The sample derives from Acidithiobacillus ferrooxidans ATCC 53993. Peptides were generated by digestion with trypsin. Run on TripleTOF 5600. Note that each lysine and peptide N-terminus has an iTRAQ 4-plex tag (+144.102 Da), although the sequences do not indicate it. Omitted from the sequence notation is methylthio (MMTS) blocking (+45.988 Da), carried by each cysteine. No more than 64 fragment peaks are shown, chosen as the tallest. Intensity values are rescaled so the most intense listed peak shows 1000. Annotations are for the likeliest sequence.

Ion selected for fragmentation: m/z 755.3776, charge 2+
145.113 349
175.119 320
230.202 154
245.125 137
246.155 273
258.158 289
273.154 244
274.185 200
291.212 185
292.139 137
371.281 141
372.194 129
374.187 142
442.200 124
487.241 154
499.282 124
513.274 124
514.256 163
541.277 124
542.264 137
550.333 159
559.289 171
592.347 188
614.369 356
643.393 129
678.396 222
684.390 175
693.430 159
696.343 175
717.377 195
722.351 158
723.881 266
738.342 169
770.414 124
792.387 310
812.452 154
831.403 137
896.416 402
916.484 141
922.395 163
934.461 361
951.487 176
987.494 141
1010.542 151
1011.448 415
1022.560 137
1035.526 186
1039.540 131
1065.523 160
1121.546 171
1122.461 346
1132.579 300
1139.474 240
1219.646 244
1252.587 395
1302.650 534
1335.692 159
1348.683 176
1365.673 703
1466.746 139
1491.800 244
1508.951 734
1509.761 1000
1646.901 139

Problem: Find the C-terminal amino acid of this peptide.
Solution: Arginine, i.e. R.

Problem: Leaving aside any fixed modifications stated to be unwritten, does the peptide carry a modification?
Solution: No.

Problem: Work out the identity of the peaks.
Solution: 175.119 is y1+; 230.202 is a1+; 371.281 is b2+; 372.194 is y3-NH3+; 614.369 is b4+; 722.351 is y6+; 770.414 is b6-H2O+; 896.416 is y8+; 1011.448 is y9+; 1121.546 is b9+; 1122.461 is y10-NH3+; 1139.474 is y10+; 1252.587 is y11+

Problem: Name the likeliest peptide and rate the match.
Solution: LLQDSSFADVDR
Probability: 99%

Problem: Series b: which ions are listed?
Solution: b2, b4 and b9.

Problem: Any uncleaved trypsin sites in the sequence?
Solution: None present.

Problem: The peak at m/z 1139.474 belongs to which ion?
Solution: The ion observed at m/z 1139.474 is y10+. It represents the last 10 residues (QDSSFADVDR), charge 1+.

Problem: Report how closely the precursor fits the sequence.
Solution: We calculate m/z 755.3869, so the error is -12.3 ppm.